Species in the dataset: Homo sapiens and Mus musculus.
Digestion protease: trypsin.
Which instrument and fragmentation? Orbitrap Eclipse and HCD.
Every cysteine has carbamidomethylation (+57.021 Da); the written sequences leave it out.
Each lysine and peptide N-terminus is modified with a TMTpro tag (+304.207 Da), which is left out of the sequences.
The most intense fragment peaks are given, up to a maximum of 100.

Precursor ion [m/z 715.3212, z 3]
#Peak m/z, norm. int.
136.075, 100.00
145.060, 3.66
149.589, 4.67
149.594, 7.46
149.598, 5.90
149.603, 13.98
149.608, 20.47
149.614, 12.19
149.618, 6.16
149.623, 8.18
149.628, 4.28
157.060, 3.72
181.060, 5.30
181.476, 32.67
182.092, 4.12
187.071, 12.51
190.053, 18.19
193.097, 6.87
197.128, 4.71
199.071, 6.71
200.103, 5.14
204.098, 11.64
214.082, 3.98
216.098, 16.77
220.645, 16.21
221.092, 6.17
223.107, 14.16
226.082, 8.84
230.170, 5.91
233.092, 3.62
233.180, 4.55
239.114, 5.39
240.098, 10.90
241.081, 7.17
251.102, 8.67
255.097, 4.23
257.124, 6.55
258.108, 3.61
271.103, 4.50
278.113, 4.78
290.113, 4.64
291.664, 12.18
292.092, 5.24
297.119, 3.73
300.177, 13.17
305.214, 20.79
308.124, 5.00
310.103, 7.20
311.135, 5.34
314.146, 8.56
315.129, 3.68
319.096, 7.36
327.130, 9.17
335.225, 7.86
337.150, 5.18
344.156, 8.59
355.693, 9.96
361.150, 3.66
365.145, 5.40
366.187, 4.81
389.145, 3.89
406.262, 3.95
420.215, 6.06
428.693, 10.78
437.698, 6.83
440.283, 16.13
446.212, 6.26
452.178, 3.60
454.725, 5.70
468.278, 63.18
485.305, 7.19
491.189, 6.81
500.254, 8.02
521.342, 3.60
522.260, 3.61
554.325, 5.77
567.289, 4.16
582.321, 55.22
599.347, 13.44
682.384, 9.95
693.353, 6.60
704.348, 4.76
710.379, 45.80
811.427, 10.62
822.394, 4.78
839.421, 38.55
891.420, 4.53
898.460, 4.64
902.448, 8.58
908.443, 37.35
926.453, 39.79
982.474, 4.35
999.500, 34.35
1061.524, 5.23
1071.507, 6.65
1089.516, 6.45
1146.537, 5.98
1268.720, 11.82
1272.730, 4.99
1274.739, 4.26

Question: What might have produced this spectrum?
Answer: YNQESYGSSGGYSQQAN, probability 99%

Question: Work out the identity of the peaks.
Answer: y2 = 204.098, b1 = 468.278, b2 = 582.321, b3 = 710.379, b4 = 839.421, b5 = 926.453, b6 = 1089.516, b7 = 1146.537, y2-17 = 187.071, y3-18 = 314.146, y3-17 = 315.129, b3-17 = 693.353, b4-17 = 822.394, b5-18 = 908.443, b6-18 = 1071.507, a1 = 440.283, a2 = 554.325, a3 = 682.384, a4 = 811.427, a5 = 898.460, a6 = 1061.524, internal GS = 145.060, internal YG-28 = 193.097, internal QA = 200.103, internal SQ = 216.098, internal YG = 221.092, internal SY-28 = 223.107, internal SY-18 = 233.092, internal QE-18 = 240.098, internal SY = 251.102, internal QQ = 257.124, internal QE = 258.108, internal GGY = 278.113, internal SYG-18 = 290.113, internal SYG = 308.124, internal SQQ = 344.156, internal SGGY = 365.145, Imm-Y = 136.075, intact tag = 305.214

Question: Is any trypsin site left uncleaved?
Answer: No missed cleavages.